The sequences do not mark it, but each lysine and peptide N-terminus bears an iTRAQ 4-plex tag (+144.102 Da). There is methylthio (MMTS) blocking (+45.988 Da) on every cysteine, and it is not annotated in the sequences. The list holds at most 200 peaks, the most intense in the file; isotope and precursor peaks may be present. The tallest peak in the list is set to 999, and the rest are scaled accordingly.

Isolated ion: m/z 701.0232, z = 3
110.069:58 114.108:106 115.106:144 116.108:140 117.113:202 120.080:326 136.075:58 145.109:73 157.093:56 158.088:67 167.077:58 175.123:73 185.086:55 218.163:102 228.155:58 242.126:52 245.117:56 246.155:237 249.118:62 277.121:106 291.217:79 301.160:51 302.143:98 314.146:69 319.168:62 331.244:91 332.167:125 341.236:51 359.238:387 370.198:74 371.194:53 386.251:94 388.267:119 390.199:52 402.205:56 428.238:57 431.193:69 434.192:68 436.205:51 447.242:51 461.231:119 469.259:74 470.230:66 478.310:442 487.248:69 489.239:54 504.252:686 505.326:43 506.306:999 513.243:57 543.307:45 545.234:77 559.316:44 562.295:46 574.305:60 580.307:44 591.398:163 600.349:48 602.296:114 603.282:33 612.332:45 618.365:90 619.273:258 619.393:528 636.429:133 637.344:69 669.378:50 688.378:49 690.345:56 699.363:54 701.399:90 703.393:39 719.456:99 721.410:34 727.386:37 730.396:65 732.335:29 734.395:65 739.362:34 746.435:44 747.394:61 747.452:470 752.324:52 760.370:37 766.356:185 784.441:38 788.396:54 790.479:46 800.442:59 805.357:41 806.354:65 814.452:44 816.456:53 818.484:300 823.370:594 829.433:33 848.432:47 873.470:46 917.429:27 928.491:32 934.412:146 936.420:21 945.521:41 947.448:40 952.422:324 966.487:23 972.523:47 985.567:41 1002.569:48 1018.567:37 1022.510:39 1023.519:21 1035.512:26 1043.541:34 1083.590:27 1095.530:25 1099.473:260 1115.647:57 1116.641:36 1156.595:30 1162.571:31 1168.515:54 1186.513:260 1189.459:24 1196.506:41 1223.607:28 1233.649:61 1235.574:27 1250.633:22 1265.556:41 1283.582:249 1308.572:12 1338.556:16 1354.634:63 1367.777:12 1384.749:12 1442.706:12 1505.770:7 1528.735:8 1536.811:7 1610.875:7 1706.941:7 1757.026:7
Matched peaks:
319.168	y_3
504.252	y_6
619.273	y_7
766.356	y_8
823.370	y_9
952.422	y_10
1099.473	y_11
1186.513	y_12
1283.582	y_13
246.155	b_1
359.238	b_2
506.306	b_3
619.393	b_4
747.452	b_5
818.484	b_6
1002.569	b_8
301.160	y_3-H2O
302.143	y_3-NH3
805.357	y_9-H2O
806.354	y_9-NH3
934.412	y_10-H2O
1168.515	y_12-H2O
1265.556	y_13-H2O
341.236	b_2-H2O
985.567	b_8-NH3
218.163	a_1
331.244	a_2
478.310	a_3
591.398	a_4
719.456	a_5
120.080	imm F
145.109	cleaved tag
114.108	reporter
115.106	reporter
116.108	reporter
117.113	reporter
Plausible peptides:
- TLFLQAPSFEGFDGGAGSR 99%
Molecular formula: C92[13C]3H141N24[15N]O29
Calculated monoisotopic mass: 2100.0398 Da
Precursor error: +3.8 ppm
Share of listed intensity explained: 61%
Bonds covered: 14 of 18
Precursor neutral mass: 2100.048 Da

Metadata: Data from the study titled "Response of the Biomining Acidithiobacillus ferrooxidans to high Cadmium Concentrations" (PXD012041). The sample under study is from Acidithiobacillus ferrooxidans ATCC 53993. Experimental condition: strain: ATCC 53993; material: cells; itraq mix: control (114), adapted to 100 mM CdSO4 (115), 60 min shock in 75 mM CdSO4 (116). Protein cleavage by trypsin. Run on TripleTOF 5600.